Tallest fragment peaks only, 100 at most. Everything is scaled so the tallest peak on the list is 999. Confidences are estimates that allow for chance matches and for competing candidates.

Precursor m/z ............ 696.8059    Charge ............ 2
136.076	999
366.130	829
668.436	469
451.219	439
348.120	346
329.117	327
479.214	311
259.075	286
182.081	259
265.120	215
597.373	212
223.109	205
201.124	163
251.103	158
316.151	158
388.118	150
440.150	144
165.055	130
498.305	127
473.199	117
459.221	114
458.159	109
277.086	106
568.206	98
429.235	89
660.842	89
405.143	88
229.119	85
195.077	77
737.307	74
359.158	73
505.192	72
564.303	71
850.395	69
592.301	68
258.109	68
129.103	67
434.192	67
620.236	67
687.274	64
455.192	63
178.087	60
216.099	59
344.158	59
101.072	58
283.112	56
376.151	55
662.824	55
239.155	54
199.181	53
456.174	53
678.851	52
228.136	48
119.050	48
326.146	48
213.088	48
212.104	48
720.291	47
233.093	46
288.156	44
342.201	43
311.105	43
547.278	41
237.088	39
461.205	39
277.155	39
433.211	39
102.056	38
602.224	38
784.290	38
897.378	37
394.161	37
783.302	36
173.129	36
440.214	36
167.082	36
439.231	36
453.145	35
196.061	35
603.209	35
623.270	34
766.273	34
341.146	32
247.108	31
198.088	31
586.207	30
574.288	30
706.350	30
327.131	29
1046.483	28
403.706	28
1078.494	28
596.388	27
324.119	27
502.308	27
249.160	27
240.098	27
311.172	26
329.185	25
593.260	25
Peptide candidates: {"YSDIINTQEM(ox)Y": "99%"}
PTMs: oxidation on M10 | Elemental formula: C60H89N13O23S | Mass error: +4.1 ppm | Intensity explained: 69% | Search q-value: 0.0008 | Protein match: Amyloid-beta A4 precursor protein-binding family A member 2 (APBA2, Q99767) | Organism: Homo sapiens | Precursor neutral mass: 1391.597 Da | Residues the ladder does not order: Y1-S2, T7-Q8
Assignments: 182.081 -> y1; 329.117 -> y2; 458.159 -> y3; 687.274 -> y5; 251.103 -> b2; 366.130 -> b3; 479.214 -> b4; 592.301 -> b5; 706.350 -> b6; 265.120 -> y2-CH4SO; 311.105 -> y2-H2O; 394.161 -> y3-CH4SO; 440.150 -> y3-H2O; 568.206 -> y4-H2O; 623.270 -> y5-CH4SO; 737.307 -> y6-CH4SO; 783.302 -> y6-H2O; 784.290 -> y6-NH3; 850.395 -> y7-CH4SO; 897.378 -> y7-NH3; 233.093 -> b2-H2O; 348.120 -> b3-H2O; 461.205 -> b4-H2O; 574.288 -> b5-H2O; 1046.483 -> b9-H2O; 223.109 -> a2; 451.219 -> a4; 564.303 -> a5; 198.088 -> internal-NT-H2O; 201.124 -> internal-DI-CO; 216.099 -> internal-NT; 228.136 -> internal-IN; 229.119 -> internal-DI; 240.098 -> internal-QE-H2O; 258.109 -> internal-QE; 259.075 -> internal-EM(ox)-H2O; 277.086 -> internal-EM(ox); 311.172 -> internal-INT-H2O; 316.151 -> internal-SDI; 326.146 -> internal-NTQ-H2O; 329.185 -> internal-INT; 341.146 -> internal-TQE-H2O; 342.201 -> internal-DII; 344.158 -> internal-NTQ; 359.158 -> internal-TQE; 405.143 -> internal-QEM(ox); 429.235 -> internal-SDII; 473.199 -> internal-NTQE; 101.072 -> Imm-Q; 102.056 -> Imm-E; 136.076 -> Imm-Y

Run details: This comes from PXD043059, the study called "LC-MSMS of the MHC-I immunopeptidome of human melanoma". The biological source of the sample is Homo sapiens. Recorded for this sample: extract: MHC class I immunoprecipitated peptides. Sample preparation did not include digestion with a protease. Acquisition was done on orbitrap.